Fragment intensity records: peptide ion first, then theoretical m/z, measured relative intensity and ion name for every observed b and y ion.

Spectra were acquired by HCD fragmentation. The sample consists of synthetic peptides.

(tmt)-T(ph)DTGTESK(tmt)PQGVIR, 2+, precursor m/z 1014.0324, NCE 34
175.119	749	y_1
288.203	120	y_2
411.184	250	b_1
444.293	170	y_4
526.211	400	b_2
557.351	160	y_8^2+
627.259	80	b_3
669.404	679	y_6
700.907	100	y_11^2+
751.430	999	y_12^2+
808.944	320	y_13^2+
1026.662	120	y_7
1113.694	390	y_8
1242.737	180	y_9
1343.784	80	y_10
1400.806	160	y_11
1501.854	460	y_12
1616.880	110	y_13

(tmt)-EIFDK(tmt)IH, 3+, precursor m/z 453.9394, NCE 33
156.077	759	y_1
269.161	60	y_2
313.713	40	y_3^2+
359.213	90	b_1
371.226	10	y_4^2+
444.761	10	y_5^2+
472.297	140	b_2
501.303	20	y_6^2+
546.329	999	b_5^2+
602.871	490	b_6^2+
619.365	40	b_3
626.419	10	y_3
734.392	180	b_4
741.446	10	y_4

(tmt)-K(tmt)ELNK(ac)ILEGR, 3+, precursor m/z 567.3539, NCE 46
175.119	390	y_1
232.140	999	y_2
294.179	10	y_5^2+
294.218	150	b_1^2+
358.739	490	b_2^2+
361.183	140	y_3
415.281	150	b_3^2+
472.302	340	b_4^2+
474.267	260	y_4
557.355	539	b_5^2+
587.351	180	y_5
587.428	30	b_1
613.897	90	b_6^2+
716.471	70	b_2
757.457	100	y_6
829.555	30	b_3
871.500	90	y_7
943.598	100	b_4
984.584	110	y_8
1113.626	80	y_9

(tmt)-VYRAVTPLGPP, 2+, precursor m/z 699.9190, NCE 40
116.071	200	y_1
213.123	999	y_2
270.145	180	y_3
329.239	140	b_1
460.282	70	b_6^2+
480.282	50	y_5
492.302	70	b_2
508.808	40	b_7^2+
565.350	130	b_8^2+
593.861	230	b_9^2+
642.387	40	b_10^2+
648.403	50	b_3
719.440	40	b_4
919.556	70	b_6
1016.609	40	b_7
1070.599	80	y_10
1129.693	90	b_8
1186.715	250	b_9

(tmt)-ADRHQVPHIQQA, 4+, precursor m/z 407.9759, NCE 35
237.136	20	b_4^3+
279.822	70	b_5^3+
286.671	160	b_3^2+
312.845	70	b_6^3+
345.196	30	b_7^3+
355.201	180	b_4^2+
390.883	190	b_8^3+
396.722	20	y_7^2+
405.223	120	y_10^3+
416.234	80	b_2
419.230	440	b_5^2+
428.577	20	b_9^3+
460.751	20	y_8^2+
468.764	709	b_6^2+
471.263	50	b_10^3+
517.291	280	b_7^2+
572.335	380	b_3
585.820	999	b_8^2+
642.362	50	b_9^2+
709.394	10	b_4
837.453	20	b_5
920.495	10	y_8
936.521	90	b_6

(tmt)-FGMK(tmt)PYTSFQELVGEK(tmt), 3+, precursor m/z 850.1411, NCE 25
331.208	20	y_4^2+
376.276	300	y_1
377.239	60	b_1
461.783	280	b_4^2+
505.318	120	y_2
562.340	939	y_3
565.301	30	b_3
591.841	60	b_6^2+
642.365	170	b_7^2+
661.408	500	y_4
685.881	160	b_8^2+
759.415	270	b_9^2+
774.492	280	y_5
813.932	60	y_12^2+
823.444	430	b_10^2+
887.966	879	b_11^2+
903.535	230	y_6
922.558	80	b_4
944.508	939	b_12^2+
992.561	30	y_13^2+
994.042	999	b_13^2+
1022.553	160	b_14^2+
1086.592	170	y_15^2+
1087.074	310	b_15^2+
1178.662	70	y_8
1265.694	40	y_9
1626.858	60	y_12

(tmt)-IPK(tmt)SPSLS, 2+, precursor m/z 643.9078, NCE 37
219.134	10	y_2
343.254	999	b_1
403.219	50	y_4
440.307	20	b_2
442.802	180	b_4^2+
472.784	50	y_7^2+
490.251	30	y_5
534.845	360	b_6^2+
591.387	190	b_7^2+
797.565	20	b_3
847.509	40	y_6
884.597	20	b_4
944.561	909	y_7

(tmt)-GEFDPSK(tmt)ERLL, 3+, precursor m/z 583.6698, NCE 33
401.287	10	y_3
416.234	20	b_2
536.340	999	y_7^2+
674.861	10	b_8^2+
678.330	410	b_4

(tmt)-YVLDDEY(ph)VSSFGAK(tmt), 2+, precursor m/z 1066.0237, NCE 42
376.276	480	y_1
393.234	999	b_1
447.313	110	y_2
492.302	490	b_2
504.334	250	y_3
605.386	160	b_3
651.403	130	y_4
720.413	220	b_4
738.435	120	y_5
825.467	130	y_6
835.440	260	b_5
924.535	50	y_7
964.482	140	b_6
1207.512	40	b_7
1296.607	30	y_9